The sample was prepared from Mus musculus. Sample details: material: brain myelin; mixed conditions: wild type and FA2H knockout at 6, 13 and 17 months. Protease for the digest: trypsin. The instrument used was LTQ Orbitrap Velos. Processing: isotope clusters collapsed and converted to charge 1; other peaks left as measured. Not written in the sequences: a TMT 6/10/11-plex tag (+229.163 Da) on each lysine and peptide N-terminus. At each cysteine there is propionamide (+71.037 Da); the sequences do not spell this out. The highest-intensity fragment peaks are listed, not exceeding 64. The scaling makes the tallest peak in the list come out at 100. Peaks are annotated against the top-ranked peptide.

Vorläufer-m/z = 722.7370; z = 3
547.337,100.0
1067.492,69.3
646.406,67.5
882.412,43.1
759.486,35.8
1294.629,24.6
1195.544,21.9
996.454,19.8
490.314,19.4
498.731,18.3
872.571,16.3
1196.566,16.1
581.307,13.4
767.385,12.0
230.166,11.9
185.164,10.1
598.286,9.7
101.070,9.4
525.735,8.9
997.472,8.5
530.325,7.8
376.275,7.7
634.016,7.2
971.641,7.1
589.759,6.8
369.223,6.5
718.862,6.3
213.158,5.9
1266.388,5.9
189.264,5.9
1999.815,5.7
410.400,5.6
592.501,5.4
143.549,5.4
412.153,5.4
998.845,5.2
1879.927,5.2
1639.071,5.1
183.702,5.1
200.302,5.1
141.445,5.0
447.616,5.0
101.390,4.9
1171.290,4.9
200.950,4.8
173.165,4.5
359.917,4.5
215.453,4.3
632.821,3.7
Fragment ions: immonium Q (101.070), int. VI-CO (185.164), int. VI (213.158), intact tag (230.166), y1 (376.275), y2 (490.314), y3 (547.337), b3 (581.307), y4 (646.406), y5 (759.486), b4 (767.385), y6 (872.571), b5 (882.412), y7 (971.641), b6 (996.454), b7 (1067.492), b8 (1195.544), b9 (1294.629)
Peptide call: TYSWDNAQVILVGNK
Match confidence: low
Next best: TYSWDNAQVLLVGNK (low)
Neutral mass: 2165.189 Da